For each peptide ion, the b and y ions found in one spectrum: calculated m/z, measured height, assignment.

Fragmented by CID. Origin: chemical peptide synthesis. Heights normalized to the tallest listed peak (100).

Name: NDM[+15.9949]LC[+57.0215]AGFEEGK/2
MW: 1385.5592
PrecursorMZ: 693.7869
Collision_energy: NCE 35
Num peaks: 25
204.1343 5 y2
230.0771 5 b2
333.1768 15 y3
369.1768 1 y7^2
377.1125 31 b3
449.1922 1 y8^2
462.2195 33 y4
490.1966 23 b4
505.7342 2 y9^2
579.2519 42 y10^2
609.2878 19 y5
636.7654 24 y11^2
650.2272 25 b5
666.3093 74 y6
721.2643 18 b6
737.3464 58 y7
778.2858 7 b7
897.3771 100 y8
925.3542 12 b8
1010.4612 43 y9
1054.3969 13 b9
1157.4966 13 y10
1183.4395 21 b10
1240.4609 3 b11
1272.5236 1 y11

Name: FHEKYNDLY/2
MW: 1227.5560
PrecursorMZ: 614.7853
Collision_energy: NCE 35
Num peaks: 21
182.0812 3 y1
285.1346 24 b2
295.1652 5 y2
408.2003 1 y6^2
410.1922 6 y3
410.1928 6 b6^2
414.1772 8 b3
467.7063 9 b7^2
472.7216 1 y7^2
524.2351 100 y4
524.2484 100 b8^2
541.2511 20 y8^2
542.2722 2 b4
687.2985 2 y5
705.3355 5 b5
815.3934 4 y6
819.3784 7 b6
934.4053 10 b7
944.4360 28 y7
1047.4894 9 b8
1081.4949 1 y8

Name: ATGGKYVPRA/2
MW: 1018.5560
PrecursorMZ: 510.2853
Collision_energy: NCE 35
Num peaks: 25
173.0921 2 b2
208.1186 1 b5^2
230.1135 1 b3
246.1561 1 y2
287.1350 4 b4
303.1739 1 y5^2
339.1845 1 b7^2
343.2088 31 y3
367.2214 6 y6^2
387.7109 1 b8^2
395.7321 6 y7^2
415.2299 9 b5
424.2429 61 y8^2
442.2773 35 y4
465.7614 27 b9^2
474.7667 52 y9^2
578.2933 8 b6
605.3406 100 y5
677.3617 15 b7
733.4355 8 y6
774.4145 1 b8
790.4570 6 y7
847.4785 17 y8
930.5156 1 b9
948.5261 1 y9

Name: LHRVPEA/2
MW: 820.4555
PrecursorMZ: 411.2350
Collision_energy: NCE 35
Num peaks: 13
219.0975 1 y2
251.1503 23 b2
286.1635 1 y5^2
302.1899 6 b5^2
316.1503 26 y3
354.6930 100 y6^2
366.7112 74 b6^2
415.2187 1 y4
506.3198 32 b4
571.3198 39 y5
603.3726 2 b5
708.3787 5 y6
732.4152 1 b6

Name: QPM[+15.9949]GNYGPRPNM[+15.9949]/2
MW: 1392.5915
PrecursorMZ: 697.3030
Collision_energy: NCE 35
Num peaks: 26
226.1186 1 b2
280.0962 4 y2
373.1540 1 b3
377.1489 100 y3
425.6974 1 y7^2
430.1755 1 b4
509.2322 6 b9^2
511.2296 2 y9^2
533.2501 6 y4
544.2184 3 b5
557.7585 1 b10^2
584.7473 41 y10^2
614.7800 5 b11^2
630.3028 88 y5
633.2737 10 y11^2
687.3243 59 y6
707.2817 1 b6
764.3032 1 b7
850.3876 84 y7
861.3560 1 b8
964.4305 8 y8
1017.4571 3 b9
1021.4520 20 y9
1114.5099 1 b10
1168.4874 7 y10
1228.5527 1 b11

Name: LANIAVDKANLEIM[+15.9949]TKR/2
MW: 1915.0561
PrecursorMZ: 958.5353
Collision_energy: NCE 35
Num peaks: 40
299.1714 15 b3
303.2139 1 y2
404.2616 7 y3
412.2554 11 b4
413.2451 1 b8^2
483.2926 16 b5
546.2975 1 y9^2
551.2970 11 y4
582.3610 21 b6
610.3450 10 y10^2
664.3810 29 y5
667.8585 8 y11^2
683.3904 2 b13^2
697.3879 26 b7
717.3927 11 y12^2
752.9113 27 y13^2
756.9081 2 b14^2
793.4236 32 y6
807.4320 3 b15^2
809.4532 23 y14^2
825.4828 13 b8
866.4747 32 y15^2
871.4795 8 b16^2
896.5200 41 b9
901.9933 11 y16^2
906.5077 22 y7
1010.5629 17 b10
1020.5507 56 y8
1091.5878 92 y9
1123.6470 16 b11
1219.6827 100 y10
1252.6896 21 b12
1334.7097 85 y11
1365.7737 12 b13
1433.7781 41 y12
1504.8152 36 y13
1512.8091 4 b14
1613.8567 2 b15
1617.8993 2 y14
1741.9517 26 b16

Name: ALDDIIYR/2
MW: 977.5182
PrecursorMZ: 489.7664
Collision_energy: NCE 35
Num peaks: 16
175.1190 4 y1
185.1284 17 b2
300.1554 10 b3
338.1823 26 y2
340.1923 1 y5^2
397.7058 2 y6^2
415.1823 12 b4
451.2664 45 y3
454.2478 5 y7^2
528.2664 27 b5
564.3504 11 y4
641.3505 17 b6
679.3774 15 y5
794.4043 100 y6
804.4138 6 b7
907.4883 1 y7

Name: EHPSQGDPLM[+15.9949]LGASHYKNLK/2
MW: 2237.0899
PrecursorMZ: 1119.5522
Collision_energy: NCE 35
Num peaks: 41
374.2398 3 y3
451.1936 1 b4
502.3347 2 y4
554.7401 1 b10^2
579.2521 1 b5
611.2820 1 b11^2
636.2736 2 b6
639.3372 1 y11^2
665.3981 6 y5
744.4056 3 y13^2
751.3005 30 b7
787.3568 1 b15^2
801.9191 1 y14^2
802.4570 3 y6
830.4298 1 y15^2
848.3533 1 b8
868.8885 1 b16^2
889.4890 6 y7
932.9360 1 b17^2
937.9751 3 y17^2
960.5261 3 y8
961.4374 4 b9
986.5015 92 y18^2
1017.5476 11 y9
1046.4995 29 b19^2
1108.4728 2 b10
1130.6317 4 y10
1221.5569 4 b11
1277.6671 7 y11
1278.5784 3 b12
1349.6155 1 b13
1390.7511 1 y12
1436.6475 1 b14
1487.8040 100 y13
1602.8308 1 y14
1659.8523 5 y15
1736.7697 1 b16
1787.9109 1 y16
1864.8646 1 b17
1874.9429 1 y17
1971.9957 1 y18

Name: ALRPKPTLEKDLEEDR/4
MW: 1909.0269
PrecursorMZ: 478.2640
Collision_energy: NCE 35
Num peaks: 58
171.1184 4 b3^2
175.1190 13 y1
185.1284 7 b2
189.4639 2 b5^3
210.0979 1 y3^2
221.8149 1 b6^3
255.4974 2 b7^3
274.6192 2 y4^2
283.6923 3 b5^2
290.1459 21 y2
293.1921 2 b8^3
302.1505 1 y7^3
331.1612 11 y5^2
332.2187 12 b6^2
336.2063 1 b9^3
341.2296 16 b3
345.1647 1 y8^3
378.9046 5 b10^3
388.6747 4 y6^2
416.5420 8 y10^3
417.2469 16 b11^3
419.1885 40 y3
438.2823 4 b4
448.8929 100 y11^3
452.7222 14 y7^2
454.9417 22 b12^3
491.5912 9 y12^3
497.9558 5 b13^3
503.8058 7 b9^2
517.2435 12 y8^2
523.9421 7 y13^3
540.9700 7 b14^3
548.2311 61 y4
566.3773 68 b5
567.8533 34 b10^2
573.7855 55 y9^2
575.9758 14 y14^3
579.3124 35 b15^3
613.6705 7 y15^3
624.3093 39 y10^2
625.3668 27 b11^2
661.3151 27 y5
663.4301 12 b6
672.8357 34 y11^2
681.9088 14 b12^2
736.8832 1 y12^2
746.4301 3 b13^2
764.4777 1 b7
776.3421 12 y6
785.4096 2 y13^2
863.4601 1 y14^2
877.5618 1 b8
904.4371 2 y7
1006.6044 1 b9
1033.4796 1 y8
1134.6993 1 b10
1146.5637 1 y9
1247.6113 1 y10

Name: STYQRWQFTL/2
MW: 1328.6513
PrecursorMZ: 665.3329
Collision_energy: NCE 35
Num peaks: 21
189.0870 1 b2
233.1496 16 y2
352.1503 1 b3
380.2180 18 y3
425.7321 1 y6^2
475.7276 2 b7^2
480.2089 3 b4
508.2766 9 y4
549.2618 18 b8^2
571.2931 21 y8^2
599.7856 100 b9^2
621.8170 2 y9^2
636.3100 17 b5
694.3559 8 y5
822.3893 20 b6
850.4570 11 y6
950.4479 60 b7
978.5156 7 y7
1097.5164 37 b8
1141.5789 4 y8
1198.5640 1 b9

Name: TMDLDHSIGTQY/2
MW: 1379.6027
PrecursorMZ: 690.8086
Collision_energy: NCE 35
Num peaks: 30
233.0954 6 b2
310.1397 19 y2
348.1224 11 b3
357.1498 1 b6^2
403.1956 1 y7^2
411.1874 7 y3
457.2078 1 b8^2
460.7090 1 y8^2
461.2065 3 b4
468.2089 19 y4
485.7186 1 b9^2
517.2511 4 y9^2
536.2424 21 b10^2
574.7646 4 y10^2
576.2334 5 b5
581.2930 6 y5
600.2717 91 b11^2
640.2848 2 y11^2
668.3250 7 y6
713.2923 8 b6
800.3243 10 b7
805.3839 6 y7
913.4084 100 b8
920.4108 11 y8
970.4299 24 b9
1033.4949 8 y9
1071.4775 40 b10
1148.5219 28 y10
1199.5361 13 b11
1279.5624 1 y11